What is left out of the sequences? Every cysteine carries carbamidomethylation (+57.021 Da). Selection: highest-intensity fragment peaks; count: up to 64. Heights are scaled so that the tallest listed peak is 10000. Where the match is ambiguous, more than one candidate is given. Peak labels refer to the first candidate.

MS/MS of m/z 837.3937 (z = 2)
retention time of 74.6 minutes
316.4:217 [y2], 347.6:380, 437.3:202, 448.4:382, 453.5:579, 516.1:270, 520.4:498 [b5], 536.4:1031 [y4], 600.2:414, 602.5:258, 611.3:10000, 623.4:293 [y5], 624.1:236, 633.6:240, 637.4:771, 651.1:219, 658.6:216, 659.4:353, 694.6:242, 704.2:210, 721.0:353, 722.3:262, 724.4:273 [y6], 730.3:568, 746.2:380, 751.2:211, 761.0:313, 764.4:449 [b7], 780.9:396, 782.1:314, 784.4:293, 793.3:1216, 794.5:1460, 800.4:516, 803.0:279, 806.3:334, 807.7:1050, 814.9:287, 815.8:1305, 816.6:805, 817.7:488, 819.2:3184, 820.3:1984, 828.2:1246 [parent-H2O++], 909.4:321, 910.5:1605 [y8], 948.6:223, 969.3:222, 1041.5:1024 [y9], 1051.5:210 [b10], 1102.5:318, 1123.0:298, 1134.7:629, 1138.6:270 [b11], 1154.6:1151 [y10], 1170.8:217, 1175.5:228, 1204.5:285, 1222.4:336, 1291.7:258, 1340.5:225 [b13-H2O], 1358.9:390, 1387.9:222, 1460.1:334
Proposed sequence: TLSSMIMADTSGYYK[Label:13C(6)] - 0.99
Modifications: a heavy SILAC label on K15
Elemental formula: C66[13C]6H114N16O25S2
Share of listed intensity explained: 19%
Bonds covered: 7 of 14
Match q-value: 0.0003
From protein: Annexin A8 (Anxa8, O35640)
Species: Mus musculus
Neutral mass: 1672.773 Da
Order not fixed by the main ion series: T1-M5, A8-D9, G12-Y13, Y14-K15

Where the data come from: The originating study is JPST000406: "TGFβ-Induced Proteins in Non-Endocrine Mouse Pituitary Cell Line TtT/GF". The sample analysed here came from Mus musculus. Sample details: strain: TtT/GF; material: cultured cells; silac mix: vehicle (light) and TGFβ (heavy); fraction: fraction 9. Proteins were subjected to digestion with trypsin. Analysis was carried out on LTQ Orbitrap. Fragments were measured at unit resolution, so match them within 0.5 m/z.